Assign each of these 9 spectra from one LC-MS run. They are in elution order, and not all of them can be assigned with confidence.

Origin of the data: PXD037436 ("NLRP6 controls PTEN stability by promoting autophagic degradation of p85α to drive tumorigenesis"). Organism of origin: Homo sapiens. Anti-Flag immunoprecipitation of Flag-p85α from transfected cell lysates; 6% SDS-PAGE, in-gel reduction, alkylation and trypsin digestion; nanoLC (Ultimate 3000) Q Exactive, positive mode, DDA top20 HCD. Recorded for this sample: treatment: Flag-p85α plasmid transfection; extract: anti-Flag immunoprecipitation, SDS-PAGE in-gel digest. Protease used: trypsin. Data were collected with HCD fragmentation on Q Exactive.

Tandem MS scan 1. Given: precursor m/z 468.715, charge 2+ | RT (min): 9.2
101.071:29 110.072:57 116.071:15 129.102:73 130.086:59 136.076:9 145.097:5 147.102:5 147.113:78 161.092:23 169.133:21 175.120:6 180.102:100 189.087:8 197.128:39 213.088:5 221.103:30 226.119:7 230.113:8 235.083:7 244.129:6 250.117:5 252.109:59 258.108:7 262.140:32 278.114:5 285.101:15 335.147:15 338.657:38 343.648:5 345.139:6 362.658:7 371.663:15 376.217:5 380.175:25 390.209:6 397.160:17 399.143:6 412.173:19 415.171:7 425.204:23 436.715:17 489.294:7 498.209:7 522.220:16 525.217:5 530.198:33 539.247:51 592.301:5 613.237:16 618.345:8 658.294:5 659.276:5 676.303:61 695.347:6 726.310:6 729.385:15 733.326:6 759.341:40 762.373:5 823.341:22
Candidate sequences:
1. IM(+15.99)HNYDK, 99%
Theoretical neutral mass: 935.4171 Da | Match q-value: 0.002 | Taxon: Homo sapiens
Matched peaks:
- 110.072: immonium H
- 129.102: y1-H2O
- 130.086: y1-NH3
- 136.076: immonium Y
- 147.113: y1
- 197.128: b2-CH4SO
- 244.129: y2-H2O
- 250.117: internal-NY-CO
- 252.109: internal-HN
- 262.140: y2
- 278.114: internal-NY
- 285.101: internal-M(+15.99)H
- 338.657: y5 2+
- 380.175: b3-H2O
- 399.143: internal-M(+15.99)HN
- 412.173: y6 2+
- 415.171: internal-HNY
- 425.204: y3
- 436.715: p-CH4SO 2+
- 522.220: y4-NH3
- 530.198: internal-HNYD
- 539.247: y4
- 658.294: y5-H2O
- 659.276: y5-NH3
- 676.303: y5
- 759.341: y6-CH4SO
- 823.341: y6

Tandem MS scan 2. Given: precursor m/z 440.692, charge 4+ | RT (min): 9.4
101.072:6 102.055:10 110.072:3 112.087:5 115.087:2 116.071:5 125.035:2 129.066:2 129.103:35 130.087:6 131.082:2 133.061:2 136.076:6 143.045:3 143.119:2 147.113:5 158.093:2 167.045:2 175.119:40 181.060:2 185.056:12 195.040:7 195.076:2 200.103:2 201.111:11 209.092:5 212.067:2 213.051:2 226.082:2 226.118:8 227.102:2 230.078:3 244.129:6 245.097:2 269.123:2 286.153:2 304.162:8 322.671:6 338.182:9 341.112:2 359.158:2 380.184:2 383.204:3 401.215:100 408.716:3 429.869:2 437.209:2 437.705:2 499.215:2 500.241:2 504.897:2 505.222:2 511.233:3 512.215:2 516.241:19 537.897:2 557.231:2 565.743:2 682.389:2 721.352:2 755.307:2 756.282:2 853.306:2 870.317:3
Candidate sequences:
1. DNQDREENDKDPER, 99%
Theoretical neutral mass: 1758.7405 Da | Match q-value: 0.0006 | Taxon: Homo sapiens
Matched peaks:
- 101.072: immonium Q
- 102.055: immonium E
- 112.087: immonium R-NH3
- 158.093: y1-NH3
- 175.119: y1
- 201.111: y3 2+
- 209.092: internal-PE-H2O
- 212.067: b2-H2O
- 213.051: b2-NH3
- 227.102: internal-PE
- 230.078: b2
- 244.129: internal-DK
- 286.153: y2-H2O
- 304.162: y2
- 322.671: y5 2+
- 341.112: b3-NH3
- 359.158: internal-DKD
- 380.184: y6 2+
- 383.204: y3-H2O
- 401.215: y3
- 429.869: y10 3+
- 437.209: y7 2+
- 499.215: y4-NH3
- 516.241: y4
- 870.317: b7-NH3

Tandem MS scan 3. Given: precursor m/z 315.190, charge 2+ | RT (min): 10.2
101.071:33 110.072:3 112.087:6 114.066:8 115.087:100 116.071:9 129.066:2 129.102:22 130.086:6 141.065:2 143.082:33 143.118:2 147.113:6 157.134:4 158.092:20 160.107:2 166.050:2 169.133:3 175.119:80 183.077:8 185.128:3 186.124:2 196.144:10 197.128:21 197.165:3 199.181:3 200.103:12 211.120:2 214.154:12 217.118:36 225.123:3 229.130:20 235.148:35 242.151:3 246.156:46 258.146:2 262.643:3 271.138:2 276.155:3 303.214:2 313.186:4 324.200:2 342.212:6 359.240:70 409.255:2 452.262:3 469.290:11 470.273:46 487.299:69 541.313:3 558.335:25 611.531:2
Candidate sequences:
1. AAGAALR, 80%
2. AAGALAR, 5%
Matched peaks for the leading candidate:
- 101.071: internal-AG-CO
- 112.087: immonium R-NH3
- 115.087: a2
- 129.066: internal-AG
- 143.082: b2
- 157.134: internal-AL-CO
- 158.092: y1-NH3
- 175.119: y1
- 185.128: internal-AL
- 200.103: b3
- 271.138: b4
- 313.186: internal-GAAL
- 342.212: y3-NH3
- 359.240: y3
- 470.273: y5-NH3
- 487.299: y5
- 541.313: y6-NH3
- 558.335: y6

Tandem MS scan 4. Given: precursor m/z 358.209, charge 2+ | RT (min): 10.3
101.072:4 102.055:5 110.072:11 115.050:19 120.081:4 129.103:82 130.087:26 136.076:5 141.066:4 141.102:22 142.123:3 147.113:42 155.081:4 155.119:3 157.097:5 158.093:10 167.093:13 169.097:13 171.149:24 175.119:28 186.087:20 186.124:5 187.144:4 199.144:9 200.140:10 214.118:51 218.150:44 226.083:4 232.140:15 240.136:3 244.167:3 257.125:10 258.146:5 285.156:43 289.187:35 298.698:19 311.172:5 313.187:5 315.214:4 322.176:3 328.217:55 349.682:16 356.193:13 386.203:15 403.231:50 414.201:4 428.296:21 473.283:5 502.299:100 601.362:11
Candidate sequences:
1. GGVVNAAK, 99%
Theoretical neutral mass: 714.4024 Da | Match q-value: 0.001 | Taxon: Homo sapiens
Matched peaks:
- 115.050: b2
- 129.103: y1-H2O
- 130.087: y1-NH3
- 147.113: y1
- 157.097: internal-GV
- 158.093: internal-NA-CO
- 171.149: internal-VV-CO
- 186.087: internal-NA
- 186.124: a3
- 199.144: internal-VV
- 200.140: y2-H2O
- 214.118: b3
- 218.150: y2
- 257.125: internal-NAA
- 285.156: internal-VNA
- 289.187: y3
- 313.187: b4
- 356.193: internal-VNAA
- 386.203: y4-NH3
- 403.231: y4
- 502.299: y5
- 601.362: y6

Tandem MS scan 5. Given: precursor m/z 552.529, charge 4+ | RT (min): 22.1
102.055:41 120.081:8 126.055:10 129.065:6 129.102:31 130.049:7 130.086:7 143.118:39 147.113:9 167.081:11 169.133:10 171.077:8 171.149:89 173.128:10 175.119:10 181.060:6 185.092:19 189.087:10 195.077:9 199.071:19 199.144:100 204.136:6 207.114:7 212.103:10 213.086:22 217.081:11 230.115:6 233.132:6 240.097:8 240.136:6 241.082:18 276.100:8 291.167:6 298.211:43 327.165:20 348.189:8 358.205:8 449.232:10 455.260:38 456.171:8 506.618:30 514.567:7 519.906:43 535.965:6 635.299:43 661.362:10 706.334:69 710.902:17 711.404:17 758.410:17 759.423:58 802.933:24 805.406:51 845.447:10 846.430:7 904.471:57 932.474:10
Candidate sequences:
1. QEESESPVERPLKENPPNK, 90%
Theoretical neutral mass: 2206.0866 Da | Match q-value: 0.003 | Taxon: Homo sapiens
Matched peaks:
- 102.055: immonium E
- 129.102: y1-H2O
- 130.086: y1-NH3
- 147.113: y1
- 230.115: a2
- 240.097: b2-H2O
- 241.082: b2-NH3
- 358.205: y3
- 455.260: y4
- 456.171: b4-H2O
- 506.618: y13 3+
- 661.362: y11 2+
- 710.902: y12 2+
- 711.404: y12 2+ M+1
- 759.423: y13 2+
- 802.933: y14 2+
Probable co-eluting peptide: VVVVAGETGSGK, charge 2, m/z 551.81; its peaks: b2 199.144, y2 204.136, y3 291.167, b3 298.211, y4 348.189, y5 449.232, y7 635.299, y8 706.334, y9 805.406, y10 904.471

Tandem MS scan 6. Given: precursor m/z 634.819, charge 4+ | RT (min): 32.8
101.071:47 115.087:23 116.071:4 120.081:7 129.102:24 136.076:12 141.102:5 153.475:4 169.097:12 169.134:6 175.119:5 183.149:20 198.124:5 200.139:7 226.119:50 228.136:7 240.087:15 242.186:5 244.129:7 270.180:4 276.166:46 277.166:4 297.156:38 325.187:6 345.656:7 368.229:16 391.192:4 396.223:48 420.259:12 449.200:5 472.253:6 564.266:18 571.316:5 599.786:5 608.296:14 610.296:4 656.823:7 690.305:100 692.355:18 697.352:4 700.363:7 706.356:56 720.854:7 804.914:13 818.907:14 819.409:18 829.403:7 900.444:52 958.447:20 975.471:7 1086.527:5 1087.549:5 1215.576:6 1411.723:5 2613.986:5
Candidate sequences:
1. RVSEVEEEKEPVPQPLPSDDTR, 99%
Theoretical neutral mass: 2535.2453 Da | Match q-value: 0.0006 | Taxon: Homo sapiens
Matched peaks:
- 101.071: immonium Q
- 120.081: b2-NH3 2+
- 175.119: y1
- 198.124: internal-PQ-CO
- 226.119: internal-PQ
- 276.166: y2
- 325.187: internal-VPQ
- 345.656: y6 2+
- 391.192: y3
- 472.253: b4
- 571.316: b5
- 599.786: b10-NH3 2+
- 608.296: b10 2+
- 656.823: b11 2+
- 690.305: y6
- 697.352: b12-H2O 2+
- 700.363: b6
- 706.356: b12 2+
- 818.907: b14 2+
- 819.409: b14 2+ M+1
- 829.403: b7
- 900.444: y8
- 958.447: b8
- 1215.576: b10
- 1411.723: b12

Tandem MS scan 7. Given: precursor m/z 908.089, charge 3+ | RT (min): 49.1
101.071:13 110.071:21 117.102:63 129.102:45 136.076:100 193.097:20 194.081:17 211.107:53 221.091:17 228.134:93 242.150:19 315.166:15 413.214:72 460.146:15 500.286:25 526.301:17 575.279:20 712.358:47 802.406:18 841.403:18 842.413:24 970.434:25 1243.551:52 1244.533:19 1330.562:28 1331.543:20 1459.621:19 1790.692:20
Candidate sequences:
1. VQSGM(+15.99)GLILQGYESGSEEEGEIHEK, 90%
Theoretical neutral mass: 2721.2440 Da | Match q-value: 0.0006 | Taxon: Homo sapiens
Matched peaks:
- 101.071: immonium Q
- 110.071: immonium H
- 129.102: y1-H2O
- 136.076: immonium Y
- 193.097: internal-GY-CO
- 211.107: b2-NH3
- 221.091: internal-GY
- 228.134: b2
- 242.150: internal-LQ
- 315.166: b3
- 413.214: y3
- 526.301: y4
- 712.358: y6
- 802.406: b8
- 841.403: y7
- 970.434: y8
- 1243.551: y11
- 1330.562: y12
- 1459.621: y13

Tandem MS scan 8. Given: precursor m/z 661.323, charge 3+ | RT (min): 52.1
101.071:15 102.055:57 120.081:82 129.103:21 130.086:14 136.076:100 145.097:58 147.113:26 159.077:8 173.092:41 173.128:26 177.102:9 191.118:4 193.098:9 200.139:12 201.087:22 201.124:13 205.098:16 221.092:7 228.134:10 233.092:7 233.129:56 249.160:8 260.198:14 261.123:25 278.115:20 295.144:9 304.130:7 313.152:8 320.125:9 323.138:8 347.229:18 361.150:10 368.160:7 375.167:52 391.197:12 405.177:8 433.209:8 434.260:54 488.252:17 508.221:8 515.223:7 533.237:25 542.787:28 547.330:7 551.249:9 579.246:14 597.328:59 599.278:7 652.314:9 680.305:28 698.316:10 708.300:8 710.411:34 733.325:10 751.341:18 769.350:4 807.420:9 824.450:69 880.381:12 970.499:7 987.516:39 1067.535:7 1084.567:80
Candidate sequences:
1. TATGYGFAEPYNLYSSLK, 99%
Theoretical neutral mass: 1980.9469 Da | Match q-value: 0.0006 | Taxon: Homo sapiens
Matched peaks:
- 102.055: immonium E
- 120.081: immonium F
- 129.103: y1-H2O
- 130.086: y1-NH3
- 136.076: immonium Y
- 145.097: a2
- 147.113: y1
- 159.077: internal-TG
- 173.092: b2
- 173.128: internal-SL-CO
- 177.102: internal-GF-CO
- 193.098: internal-GY-CO
- 200.139: internal-NL-CO
- 201.087: internal-AE
- 201.124: internal-SL
- 205.098: internal-GF
- 221.092: internal-GY
- 228.134: internal-NL
- 233.129: internal-PY-CO
- 260.198: y2
- 261.123: internal-PY
- 278.115: internal-YN
- 313.152: b4-H2O
- 347.229: y3
- 368.160: internal-YGF
- 375.167: internal-PYN
- 391.197: internal-YNL
- 405.177: internal-GFAE
- 434.260: y4
- 488.252: internal-PYNL
- 533.237: b6-H2O
- 542.787: y9 2+
- 551.249: b6
- 597.328: y5
- 680.305: b7-H2O
- 698.316: b7
- 710.411: y6
- 751.341: b8-H2O
- 769.350: b8
- 807.420: y7-NH3
- 824.450: y7
- 880.381: b9-H2O
- 970.499: y8-NH3
- 987.516: y8
- 1067.535: y9-NH3
- 1084.567: y9

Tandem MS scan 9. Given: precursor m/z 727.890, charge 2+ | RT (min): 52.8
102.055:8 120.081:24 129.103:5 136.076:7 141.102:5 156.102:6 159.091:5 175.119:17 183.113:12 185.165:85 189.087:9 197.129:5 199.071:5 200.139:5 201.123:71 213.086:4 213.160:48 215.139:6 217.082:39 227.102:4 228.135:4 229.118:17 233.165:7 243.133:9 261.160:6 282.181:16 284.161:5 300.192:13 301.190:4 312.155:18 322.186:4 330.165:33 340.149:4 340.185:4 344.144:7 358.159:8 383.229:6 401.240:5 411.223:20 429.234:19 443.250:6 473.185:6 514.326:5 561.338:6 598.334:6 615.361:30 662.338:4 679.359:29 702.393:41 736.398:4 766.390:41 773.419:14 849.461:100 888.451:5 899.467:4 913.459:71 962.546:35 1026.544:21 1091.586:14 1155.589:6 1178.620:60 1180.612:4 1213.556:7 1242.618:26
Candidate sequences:
1. VLSEIFSPM(+15.99)LFR, 99%
Theoretical neutral mass: 1453.7639 Da | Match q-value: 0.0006 | Taxon: Homo sapiens
Matched peaks:
- 102.055: immonium E
- 120.081: immonium F
- 175.119: y1
- 185.165: a2
- 213.160: b2
- 282.181: b3-H2O
- 300.192: b3
- 312.155: internal-LSE-H2O
- 322.186: y2
- 330.165: internal-LSE
- 401.240: a4
- 411.223: b4-H2O
- 429.234: b4
- 443.250: internal-LSEI
- 615.361: y5-CH4SO
- 662.338: y5-NH3
- 679.359: y5
- 702.393: y6-CH4SO
- 766.390: y6
- 849.461: y7-CH4SO
- 913.459: y7
- 962.546: y8-CH4SO
- 1026.544: y8
- 1091.586: y9-CH4SO
- 1155.589: y9
- 1178.620: y10-CH4SO
- 1242.618: y10